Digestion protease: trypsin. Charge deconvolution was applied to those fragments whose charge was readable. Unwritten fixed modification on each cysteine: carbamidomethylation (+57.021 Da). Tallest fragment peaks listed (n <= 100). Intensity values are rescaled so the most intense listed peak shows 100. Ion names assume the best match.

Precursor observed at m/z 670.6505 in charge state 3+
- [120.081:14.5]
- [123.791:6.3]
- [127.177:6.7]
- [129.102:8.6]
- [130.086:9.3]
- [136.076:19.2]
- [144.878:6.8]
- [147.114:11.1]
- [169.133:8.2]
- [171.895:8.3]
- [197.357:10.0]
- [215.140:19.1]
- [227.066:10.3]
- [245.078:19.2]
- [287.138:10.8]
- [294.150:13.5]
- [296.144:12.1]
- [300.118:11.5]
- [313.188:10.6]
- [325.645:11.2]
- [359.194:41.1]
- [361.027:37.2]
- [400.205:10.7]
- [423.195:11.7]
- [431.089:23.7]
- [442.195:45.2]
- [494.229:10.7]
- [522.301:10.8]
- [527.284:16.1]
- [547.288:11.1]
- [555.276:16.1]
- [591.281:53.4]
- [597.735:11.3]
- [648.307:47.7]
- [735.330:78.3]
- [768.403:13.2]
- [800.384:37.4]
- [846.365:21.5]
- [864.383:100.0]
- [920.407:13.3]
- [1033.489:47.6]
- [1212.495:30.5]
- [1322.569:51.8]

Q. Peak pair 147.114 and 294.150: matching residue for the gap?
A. The spacing of 147.036 matches methionine (M) with oxidation, whose residue mass is 147.035.

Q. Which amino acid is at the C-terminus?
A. Residue: lysine (K).

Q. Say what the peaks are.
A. 120.08 immonium F; 129.10 y1-H2O; 130.09 y1-NH3; 147.11 y1; 215.14 b2; 227.07 int. ED-H2O; 245.08 int. ED; 287.14 y5-H2O^2; 294.15 y2; 296.14 y5^2; 359.19 y3-CH4SO; 423.20 y3; 494.23 y4; 527.28 y5-CH4SO; 547.29 b5; 591.28 y5; 648.31 y6; 735.33 y7; 800.38 y8-CH4SO; 846.37 y8-H2O; 864.38 y8; 1033.49 b9

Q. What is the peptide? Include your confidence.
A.
1. ITGQFIEDEIESGPAEM(+15.99)K: 99%

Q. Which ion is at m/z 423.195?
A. m/z 423.195 represents y3, namely the last 3 residues (EMK), charge 1+.

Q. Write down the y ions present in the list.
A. y1, y2, y3, y4, y5, y6, y7 and y8.

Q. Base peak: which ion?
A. At m/z 864.383: y8, corresponding to the last 8 residues (ESGPAEMK), charge 1+.